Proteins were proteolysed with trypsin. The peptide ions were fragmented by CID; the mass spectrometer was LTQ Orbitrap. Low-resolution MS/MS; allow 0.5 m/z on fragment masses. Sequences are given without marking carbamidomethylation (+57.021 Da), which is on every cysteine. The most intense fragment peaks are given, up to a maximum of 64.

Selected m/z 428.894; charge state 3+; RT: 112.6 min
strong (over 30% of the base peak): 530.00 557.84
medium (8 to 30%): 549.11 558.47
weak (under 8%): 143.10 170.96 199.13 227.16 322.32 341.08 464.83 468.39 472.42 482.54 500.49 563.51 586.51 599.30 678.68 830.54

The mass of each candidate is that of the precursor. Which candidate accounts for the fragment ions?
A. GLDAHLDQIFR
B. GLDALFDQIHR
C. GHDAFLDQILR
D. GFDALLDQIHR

GLDAHLDQIFR, choice A. Matched b and y ions per candidate: 8 for A, 4 for B, 1 for C and 0 for D.

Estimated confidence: secure, 99%
Fragment annotation:
* 143.10 = a2
* 322.32 = y2
* 464.83 = y7++
* 500.49 = y8++
* 549.11 = y9-H2O++
* 557.84 = y9++